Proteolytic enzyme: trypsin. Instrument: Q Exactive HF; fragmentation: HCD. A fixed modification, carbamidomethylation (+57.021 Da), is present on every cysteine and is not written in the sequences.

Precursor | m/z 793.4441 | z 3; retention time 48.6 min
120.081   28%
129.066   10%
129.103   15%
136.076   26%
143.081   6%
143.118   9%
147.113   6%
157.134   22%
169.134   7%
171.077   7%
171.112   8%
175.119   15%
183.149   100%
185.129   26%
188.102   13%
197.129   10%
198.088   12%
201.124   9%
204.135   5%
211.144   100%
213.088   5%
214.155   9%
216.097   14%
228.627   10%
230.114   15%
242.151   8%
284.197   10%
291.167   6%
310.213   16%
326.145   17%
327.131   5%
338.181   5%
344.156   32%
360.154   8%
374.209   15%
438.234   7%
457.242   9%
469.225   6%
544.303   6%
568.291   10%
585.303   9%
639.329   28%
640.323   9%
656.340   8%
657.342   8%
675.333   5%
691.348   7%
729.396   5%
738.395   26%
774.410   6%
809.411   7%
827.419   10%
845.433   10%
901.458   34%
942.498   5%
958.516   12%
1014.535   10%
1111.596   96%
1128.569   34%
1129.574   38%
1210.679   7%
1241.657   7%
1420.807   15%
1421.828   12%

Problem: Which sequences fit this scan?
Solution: ALVTQSSSAIPIVPLYVAVMYR (prob. 99%)

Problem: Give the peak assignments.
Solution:
136.076  imm(Y)
157.134  a2+
175.119  y1+
185.129  b2+
284.197  b3+
310.213  internal PIV
338.181  y2+
374.209  internal PLY
469.225  y3+
568.291  y4+
639.329  y5+
738.395  y6+
774.410  b8+
827.419  b9-H2O+
845.433  b9+
901.458  y7+
958.516  b10+
1014.535  y8+
1111.596  y9+
1210.679  y10+
1420.807  y12+

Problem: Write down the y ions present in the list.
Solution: y1, y2, y3, y4, y5, y6, y7, y8, y9, y10 and y12.

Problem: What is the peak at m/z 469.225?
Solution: That peak, m/z 469.225, is y3+: the last 3 residues (MYR), charge 1+.

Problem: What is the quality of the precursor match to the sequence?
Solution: We calculate m/z 793.4433, so the error is +1.1 ppm.